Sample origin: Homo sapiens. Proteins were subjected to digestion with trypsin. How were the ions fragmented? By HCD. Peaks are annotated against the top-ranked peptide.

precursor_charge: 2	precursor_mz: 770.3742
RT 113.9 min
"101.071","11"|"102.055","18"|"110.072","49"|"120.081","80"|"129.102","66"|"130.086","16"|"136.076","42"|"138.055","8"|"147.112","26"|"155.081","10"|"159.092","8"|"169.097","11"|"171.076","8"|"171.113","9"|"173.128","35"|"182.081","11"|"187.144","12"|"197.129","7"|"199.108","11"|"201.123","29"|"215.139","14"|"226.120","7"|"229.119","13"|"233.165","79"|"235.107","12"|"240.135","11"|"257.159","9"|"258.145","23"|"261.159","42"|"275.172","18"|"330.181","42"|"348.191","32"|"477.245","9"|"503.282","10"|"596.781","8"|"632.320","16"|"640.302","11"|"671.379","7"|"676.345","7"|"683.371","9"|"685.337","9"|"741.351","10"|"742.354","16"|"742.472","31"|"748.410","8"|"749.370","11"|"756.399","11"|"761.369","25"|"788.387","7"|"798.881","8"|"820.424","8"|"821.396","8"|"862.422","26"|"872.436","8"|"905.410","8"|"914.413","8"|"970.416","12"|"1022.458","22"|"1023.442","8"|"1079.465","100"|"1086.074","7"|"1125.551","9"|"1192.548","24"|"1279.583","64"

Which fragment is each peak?
147.11,y1
275.17,y2
503.28,y4
632.32,y5
761.37,y6
862.42,y7
1022.46,y8
1079.47,y9
1192.55,y10
596.78,y10(2+)
1279.58,y11
640.30,y11(2+)
261.16,b2
348.19,b3
129.10,y1-18
130.09,y1-17
257.16,y2-18
258.15,y2-17
330.18,b3-18
233.17,a2
171.11,int. LG
173.13,int. SL-28
201.12,int. SL
229.12,int. EV
235.11,int. FS
101.07,immonium Q
102.06,immonium E
120.08,immonium F

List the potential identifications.
LFSLGC[Carbamidomethyl]TEEEVQK
Match confidence: 99%
Lower-ranked matches: -